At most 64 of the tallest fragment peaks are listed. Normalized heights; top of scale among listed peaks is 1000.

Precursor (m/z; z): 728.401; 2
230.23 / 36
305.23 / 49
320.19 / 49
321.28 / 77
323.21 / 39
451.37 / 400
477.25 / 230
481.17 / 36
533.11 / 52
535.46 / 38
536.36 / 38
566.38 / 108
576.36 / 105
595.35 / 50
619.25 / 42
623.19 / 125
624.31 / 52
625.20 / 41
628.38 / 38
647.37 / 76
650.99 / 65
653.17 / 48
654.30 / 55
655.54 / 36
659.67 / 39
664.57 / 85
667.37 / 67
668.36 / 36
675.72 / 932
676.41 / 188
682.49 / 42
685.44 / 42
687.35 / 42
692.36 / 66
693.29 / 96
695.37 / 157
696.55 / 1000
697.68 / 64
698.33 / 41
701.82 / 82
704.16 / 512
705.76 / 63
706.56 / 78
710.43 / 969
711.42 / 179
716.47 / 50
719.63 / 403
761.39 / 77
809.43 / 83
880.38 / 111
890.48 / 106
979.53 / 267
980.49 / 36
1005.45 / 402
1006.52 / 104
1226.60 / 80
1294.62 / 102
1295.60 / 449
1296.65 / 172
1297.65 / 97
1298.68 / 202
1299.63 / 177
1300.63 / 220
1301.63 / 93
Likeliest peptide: (+304.21)-GDVANEDK(+304.21) [0.99]
Share of listed intensity explained: 27% | Source protein: Multiple PDZ domain protein (MPDZ, O75970) | Taxon: Homo sapiens | Precursor neutral mass: 1454.787 Da
Assignments: y(1) = 451.37, b(2) = 477.25, y(2) = 566.38, b(3) = 576.36, b(4) = 647.37, y(3) = 695.37, prec-H2O++ = 719.63, b(5) = 761.39, y(4) = 809.43, y(5) = 880.38, b(6) = 890.48, y(6) = 979.53, y(6) isotope = 980.49, b(7) = 1005.45, b(7) isotope = 1006.52

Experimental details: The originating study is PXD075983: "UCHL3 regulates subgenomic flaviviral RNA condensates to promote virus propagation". Biological source: Homo sapiens. Sample details: strain: HEK293; material: streptavidin pulldown of cell lysate; extract: biotinylated proteins (BASU proximity labelling, streptavidin enrichment); mixed conditions: ZIKV sfRNA-BoxB or control RNA motif, Zika virus or mock infection. Digestion protease: trypsin. Instrument: Q Exactive HF; fragmentation: CID. Fragment m/z values are accurate only to about 0.5.